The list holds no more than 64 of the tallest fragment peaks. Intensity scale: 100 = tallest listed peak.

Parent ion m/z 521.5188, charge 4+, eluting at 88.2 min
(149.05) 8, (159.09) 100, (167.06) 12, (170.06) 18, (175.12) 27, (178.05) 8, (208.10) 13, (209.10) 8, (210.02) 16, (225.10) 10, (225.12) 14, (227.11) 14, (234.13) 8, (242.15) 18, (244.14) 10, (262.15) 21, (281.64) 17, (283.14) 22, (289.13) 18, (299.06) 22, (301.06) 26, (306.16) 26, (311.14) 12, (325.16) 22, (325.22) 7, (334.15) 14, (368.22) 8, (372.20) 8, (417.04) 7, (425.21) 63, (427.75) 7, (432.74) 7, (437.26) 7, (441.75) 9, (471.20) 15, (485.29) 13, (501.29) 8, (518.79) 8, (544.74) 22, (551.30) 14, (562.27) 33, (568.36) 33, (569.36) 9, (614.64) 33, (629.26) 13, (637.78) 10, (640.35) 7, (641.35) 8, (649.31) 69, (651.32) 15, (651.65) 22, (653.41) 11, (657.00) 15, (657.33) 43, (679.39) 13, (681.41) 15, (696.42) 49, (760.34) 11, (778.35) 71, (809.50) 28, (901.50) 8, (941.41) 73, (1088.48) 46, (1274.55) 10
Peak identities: 175.12 = y_1 +R, 262.15 = y_2 +S, 425.21 = y_3 +Y, 562.27 = y_4 +H, 281.64 = y_4(2+), 649.31 = y_5 +S, 325.16 = y_5(2+), 778.35 = y_6 +E, 941.41 = y_7 +Y, 471.20 = y_7(2+), 1088.48 = y_8 +F, 544.74 = y_8(2+), 1274.55 = y_9 +W, 637.78 = y_9(2+), 614.64 = y_14(3+), 657.33 = y_15(3+) +Q, 242.15 = b_2 +IQ, 485.29 = b_4 +SR, 681.41 = b_6 +PV, 809.50 = b_7 +K, 244.14 = y_2-H2O, 760.34 = y_6-H2O, 629.26 = y_9-NH3(2+), 225.12 = b_2-NH3, 653.41 = a_6, 225.10 = internal SH, 283.14 = internal FY-CO, 306.16 = internal WF-CO, 311.14 = internal FY, 325.22 = internal PVK, 334.15 = internal WF, 372.20 = internal QSR, 159.09 = imm W
Proposed peptide: IQSRPVKWFYESHYSR (prob. 99%)
Elemental formula: C97H139N27O25; Calculated monoisotopic mass: 2082.0435 Da; Precursor error: +1.2 ppm; Bonds covered: 13 of 15; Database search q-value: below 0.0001; From protein: Chromosome passenger complex (CPC) protein INCENP N terminal (LtaPh_3539500, A0A640KUY9); Protein positions: 540-555; Organism: Leishmania tarentolae

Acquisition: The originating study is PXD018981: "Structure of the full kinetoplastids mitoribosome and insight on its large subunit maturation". Organisms in this study: Leishmania tarentolae and Trypanosoma cruzi cruzi. The digesting enzyme was trypsin. The instrument in this experiment was Q Exactive; ions were fragmented by HCD.